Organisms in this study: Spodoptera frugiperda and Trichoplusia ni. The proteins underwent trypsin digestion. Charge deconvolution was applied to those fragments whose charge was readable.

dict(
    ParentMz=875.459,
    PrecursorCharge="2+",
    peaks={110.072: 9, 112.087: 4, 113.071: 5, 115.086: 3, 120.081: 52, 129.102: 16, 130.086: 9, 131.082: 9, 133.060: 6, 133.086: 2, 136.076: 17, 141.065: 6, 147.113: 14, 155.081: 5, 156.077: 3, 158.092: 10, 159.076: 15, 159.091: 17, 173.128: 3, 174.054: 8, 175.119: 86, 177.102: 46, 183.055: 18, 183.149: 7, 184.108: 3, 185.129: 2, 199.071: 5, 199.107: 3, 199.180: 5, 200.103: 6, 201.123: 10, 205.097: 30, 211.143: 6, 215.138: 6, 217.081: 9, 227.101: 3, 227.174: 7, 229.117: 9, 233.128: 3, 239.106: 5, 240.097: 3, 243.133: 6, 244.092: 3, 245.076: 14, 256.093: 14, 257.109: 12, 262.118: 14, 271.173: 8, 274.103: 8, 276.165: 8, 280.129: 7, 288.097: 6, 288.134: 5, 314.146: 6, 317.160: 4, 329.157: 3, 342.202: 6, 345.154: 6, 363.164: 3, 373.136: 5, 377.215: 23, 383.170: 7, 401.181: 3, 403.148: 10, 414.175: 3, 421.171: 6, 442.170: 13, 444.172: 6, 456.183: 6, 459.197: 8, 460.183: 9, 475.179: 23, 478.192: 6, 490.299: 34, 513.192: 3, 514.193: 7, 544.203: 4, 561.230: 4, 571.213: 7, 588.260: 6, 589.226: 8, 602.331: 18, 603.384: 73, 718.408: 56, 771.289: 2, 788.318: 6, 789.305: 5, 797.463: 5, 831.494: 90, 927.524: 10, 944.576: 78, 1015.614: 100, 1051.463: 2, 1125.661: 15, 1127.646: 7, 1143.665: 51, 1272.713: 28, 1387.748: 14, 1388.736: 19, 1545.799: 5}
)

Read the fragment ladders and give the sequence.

A neutral mass of 1748.903 Da follows from the precursor at m/z 875.459 with charge 2+.

y series, read from the C-terminus, beginning at water plus a proton (19.018):
y1 175.119: +156.101 = R
y2 276.165: +101.046 = T
y3 377.215: +101.050 = T
y4 490.299: +113.084 = L/I
y5 603.384: +113.085 = L/I
y6 718.408: +115.024 = D
y7 831.494: +113.086 = L/I
y8 944.576: +113.082 = L/I
y9 1015.614: +71.038 = A
y10 1143.665: +128.051 = Q
y11 1272.713: +129.048 = E
y12 1387.748: +115.035 = D
y14 1545.799: +158.051 = a gap that could be A + S, or G + T
Between the last y ion and the whole peptide (MH+): 204.11 = a gap, left open

Beginning at a proton (1.007), read the b ions from the N-terminus:
b2 205.097: +204.090 = a gap that could be F + G
b3 262.118: +57.021 = G
b4 363.164: +101.046 = T
b5 478.192: +115.028 = D

Putting the steps together: (204.090 Da)GTDEQALLDLLTTR. This is not a full sequence. L stands for leucine or isoleucine, which have the same mass.

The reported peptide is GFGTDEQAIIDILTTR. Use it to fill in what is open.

204.090: GF, 204.090 by calculation
Total: 1748.894 Da calculated, 1748.903 Da from the precursor.

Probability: 90%
Assigned peaks: 112.087 (imm(R-NH3)); 120.081 (imm(F)); 131.082 (internal GT-CO); 141.065 (internal GT-H2O); 158.092 (y1-NH3); 159.076 (internal GT); 175.119 (y1); 177.102 (a2); 185.129 (internal AI); 199.071 (internal TD-H2O); 199.180 (internal II-CO); 200.103 (internal QA); 201.123 (internal ID-CO); 205.097 (b2); 215.138 (internal LT); 217.081 (internal TD); 227.174 (internal II); 229.117 (internal ID); 245.076 (internal DE); 256.093 (internal GTD-H2O); 262.118 (b3); 274.103 (internal GTD); 276.165 (y2); 342.202 (internal IID); 345.154 (b4-H2O); 363.164 (b4); 373.136 (internal DEQ); 377.215 (y3); 403.148 (internal GTDE); 421.171 (internal FGTD); 444.172 (internal DEQA); 460.183 (b5-H2O); 478.192 (b5); 490.299 (y4); 589.226 (b6-H2O); 603.384 (y5); 718.408 (y6); 788.318 (b8-H2O); 789.305 (b8-NH3); 831.494 (y7); 944.576 (y8); 1015.614 (y9); 1125.661 (y10-H2O); 1143.665 (y10); 1272.713 (y11); 1387.748 (y12); 1545.799 (y14)